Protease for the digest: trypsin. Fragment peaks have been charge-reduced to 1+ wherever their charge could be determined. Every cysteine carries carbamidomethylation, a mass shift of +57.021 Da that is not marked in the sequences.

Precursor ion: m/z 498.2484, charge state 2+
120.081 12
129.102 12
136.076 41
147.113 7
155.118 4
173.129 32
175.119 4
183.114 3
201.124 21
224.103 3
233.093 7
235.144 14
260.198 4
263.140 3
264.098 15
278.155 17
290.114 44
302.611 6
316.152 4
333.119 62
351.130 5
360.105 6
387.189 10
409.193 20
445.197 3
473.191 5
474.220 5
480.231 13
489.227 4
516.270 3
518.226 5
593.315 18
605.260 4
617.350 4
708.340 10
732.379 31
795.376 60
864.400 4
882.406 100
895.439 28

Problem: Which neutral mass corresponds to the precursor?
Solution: First m/z − 1.00728, then × 2: 994.482 Da.

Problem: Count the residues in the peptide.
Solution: Number of residues: 9.

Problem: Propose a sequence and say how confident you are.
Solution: LSSDLAMMK
Confidence in the match: high

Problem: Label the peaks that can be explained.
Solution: y1-H2O+ (129.102) | y1+ (147.113) | a2+ (173.129) | b2-H2O+ (183.114) | b2+ (201.124) | y2+ (278.155) | SDL internal (316.152) | SDLA internal (387.189) | y3+ (409.193) | y4+ (480.231) | b5+ (516.270) | y5+ (593.315) | y6+ (708.340) | y7+ (795.376) | y8-H2O+ (864.400) | y8+ (882.406)

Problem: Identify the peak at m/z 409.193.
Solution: The signal at m/z 409.193 corresponds to y3+, namely the last 3 residues (MMK), charge 1+.

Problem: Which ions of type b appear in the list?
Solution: b2 and b5.

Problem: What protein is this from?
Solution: Uncharacterized protein LOC113503913 isoform X1 (LOC113503913, A0A7E5WM65, Trichoplusia ni), residues 247 to 255.